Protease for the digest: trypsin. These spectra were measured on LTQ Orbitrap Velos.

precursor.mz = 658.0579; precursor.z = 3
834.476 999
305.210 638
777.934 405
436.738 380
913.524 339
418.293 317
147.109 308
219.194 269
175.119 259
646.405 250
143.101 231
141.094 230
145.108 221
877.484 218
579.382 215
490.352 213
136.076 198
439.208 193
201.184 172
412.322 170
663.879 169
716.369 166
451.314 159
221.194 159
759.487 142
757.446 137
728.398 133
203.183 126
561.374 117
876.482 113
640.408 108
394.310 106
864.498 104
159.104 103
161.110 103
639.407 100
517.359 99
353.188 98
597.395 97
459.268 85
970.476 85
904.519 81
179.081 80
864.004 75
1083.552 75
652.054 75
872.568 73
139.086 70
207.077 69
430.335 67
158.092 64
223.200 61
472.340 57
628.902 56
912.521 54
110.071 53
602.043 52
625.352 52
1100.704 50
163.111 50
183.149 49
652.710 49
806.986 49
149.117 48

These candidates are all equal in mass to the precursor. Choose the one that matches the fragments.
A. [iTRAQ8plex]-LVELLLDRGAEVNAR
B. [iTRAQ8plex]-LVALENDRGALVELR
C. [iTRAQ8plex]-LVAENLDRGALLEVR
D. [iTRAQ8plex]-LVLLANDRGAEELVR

A fits best. Tally of matched b and y ions: 17 for A, 6 for B, 6 for C and 5 for D.

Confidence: 0.99
Interpreted peaks:
175.119  y1
459.268  y4
716.369  y7
436.738  y8++
663.879  y12++
728.398  y13++
777.934  y14++
418.293  b1
517.359  b2
646.405  b3
759.487  b4
872.568  b5
1100.704  b7
628.902  b8++
757.446  b11++
806.986  b12++
864.004  b13++
158.092  y1-NH3
970.476  y9-NH3
1083.552  y10-NH3
652.054  precursor-H2O+++
305.210  whole tag
864.498  b13++ M+1